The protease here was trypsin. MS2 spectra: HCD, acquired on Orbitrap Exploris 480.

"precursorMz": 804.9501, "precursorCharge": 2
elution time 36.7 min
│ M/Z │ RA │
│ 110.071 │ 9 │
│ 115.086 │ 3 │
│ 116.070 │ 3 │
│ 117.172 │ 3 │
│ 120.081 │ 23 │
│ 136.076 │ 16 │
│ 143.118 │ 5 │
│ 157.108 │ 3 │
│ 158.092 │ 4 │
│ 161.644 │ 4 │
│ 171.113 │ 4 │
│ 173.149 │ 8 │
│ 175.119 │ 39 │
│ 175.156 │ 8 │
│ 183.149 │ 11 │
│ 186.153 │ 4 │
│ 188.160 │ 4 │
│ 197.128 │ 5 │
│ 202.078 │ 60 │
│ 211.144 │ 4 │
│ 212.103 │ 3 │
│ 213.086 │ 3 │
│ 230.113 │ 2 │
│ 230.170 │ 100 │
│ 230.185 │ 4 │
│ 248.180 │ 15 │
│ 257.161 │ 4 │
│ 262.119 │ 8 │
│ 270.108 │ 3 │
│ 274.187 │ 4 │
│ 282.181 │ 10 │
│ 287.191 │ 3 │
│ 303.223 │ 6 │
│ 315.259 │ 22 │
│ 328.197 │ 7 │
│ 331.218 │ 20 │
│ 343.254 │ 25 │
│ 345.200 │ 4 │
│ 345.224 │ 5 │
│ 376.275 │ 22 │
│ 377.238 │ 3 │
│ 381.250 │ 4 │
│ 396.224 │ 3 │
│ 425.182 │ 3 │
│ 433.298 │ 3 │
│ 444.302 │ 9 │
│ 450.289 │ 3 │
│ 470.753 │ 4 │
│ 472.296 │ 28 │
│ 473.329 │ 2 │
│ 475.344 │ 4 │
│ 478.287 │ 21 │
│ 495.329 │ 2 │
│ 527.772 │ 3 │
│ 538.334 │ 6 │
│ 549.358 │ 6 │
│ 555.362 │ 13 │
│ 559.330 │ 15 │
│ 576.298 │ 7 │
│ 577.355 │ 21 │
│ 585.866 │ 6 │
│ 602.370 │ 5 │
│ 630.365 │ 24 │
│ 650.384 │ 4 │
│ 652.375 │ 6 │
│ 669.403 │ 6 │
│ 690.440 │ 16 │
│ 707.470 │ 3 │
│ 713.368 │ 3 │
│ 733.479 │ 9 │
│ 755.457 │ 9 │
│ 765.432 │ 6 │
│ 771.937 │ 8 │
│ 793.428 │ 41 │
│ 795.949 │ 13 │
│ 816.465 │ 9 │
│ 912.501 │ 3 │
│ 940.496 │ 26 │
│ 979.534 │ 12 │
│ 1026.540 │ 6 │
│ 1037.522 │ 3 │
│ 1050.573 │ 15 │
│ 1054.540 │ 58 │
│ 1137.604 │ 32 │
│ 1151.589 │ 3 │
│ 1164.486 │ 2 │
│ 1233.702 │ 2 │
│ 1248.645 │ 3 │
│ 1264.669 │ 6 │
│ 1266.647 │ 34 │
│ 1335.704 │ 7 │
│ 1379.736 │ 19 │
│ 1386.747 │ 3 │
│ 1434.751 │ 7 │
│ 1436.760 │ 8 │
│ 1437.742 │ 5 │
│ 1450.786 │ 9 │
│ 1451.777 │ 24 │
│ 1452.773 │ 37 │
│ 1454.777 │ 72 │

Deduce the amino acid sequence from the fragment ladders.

The neutral mass is 1607.886 Da for the 2+ precursor at m/z 804.9501.

The y ions, taken from the C-terminus, build up from water plus a proton (19.018):
y1 175.119: +156.101 = R
y2 274.187: +99.068 = V
y3 345.224: +71.037 = A
y5 555.362: +210.138 = tentatively L/I + P, order unknown
y6 669.403: +114.041 = N
y7 816.465: +147.062 = F
y8 979.534: +163.069 = Y
y9 1050.573: +71.039 = A
y10 1137.604: +87.031 = S
y11 1266.647: +129.043 = E
Remainder from the last y ion to MH+: 342.25 = L/I with the terminal +229.16

b series, read from the N-terminus, beginning at a proton (1.007):
b1 343.254: +342.247 = L/I with the terminal +229.16
b2 472.296: +129.042 = E
b3 559.330: +87.034 = S
b4 630.365: +71.035 = A
b5 793.428: +163.063 = Y
b6 940.496: +147.068 = F
b7 1054.540: +114.044 = N
b8 1151.589: +97.049 = P
b9 1264.669: +113.080 = L/I
b10 1335.704: +71.035 = A
Mass difference, last b ion to MH+ minus H2O: 255.18 = tentatively R + V, order unknown

The matching sequence is [+229.1629]-LESAYFNPIAVR, which has a calculated mass of 1607.887 Da. Telling L from I takes more than these masses.

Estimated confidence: very strong
Interpreted peaks: 120.081 -> immonium F, 136.076 -> immonium Y, 143.118 -> int AV-CO, 157.108 -> y1-H2O, 158.092 -> y1-NH3, 171.113 -> int AV, 175.119 -> y1, 183.149 -> int PI-CO, 211.144 -> int PI, 212.103 -> int NP, 230.170 -> intact tag, 257.161 -> y2-NH3, 262.119 -> int FN, 274.187 -> y2, 282.181 -> int PIA, 315.259 -> a1, 328.197 -> y3-NH3, 343.254 -> b1, 345.224 -> y3, 381.250 -> int PIAV, 396.224 -> int NPIA, 425.182 -> int YFN, 444.302 -> a2, 472.296 -> b2, 538.334 -> y5-NH3, 555.362 -> y5, 559.330 -> b3, 602.370 -> a4, 630.365 -> b4, 652.375 -> y6-NH3, 669.403 -> y6, 765.432 -> a5, 793.428 -> b5, 795.949 -> prec-H2O++, 816.465 -> y7, 912.501 -> a6, 940.496 -> b6, 979.534 -> y8, 1026.540 -> a7, 1037.522 -> b7-NH3, 1050.573 -> y9, 1054.540 -> b7, 1137.604 -> y10, 1151.589 -> b8, 1248.645 -> y11-H2O, 1264.669 -> b9, 1266.647 -> y11, 1335.704 -> b10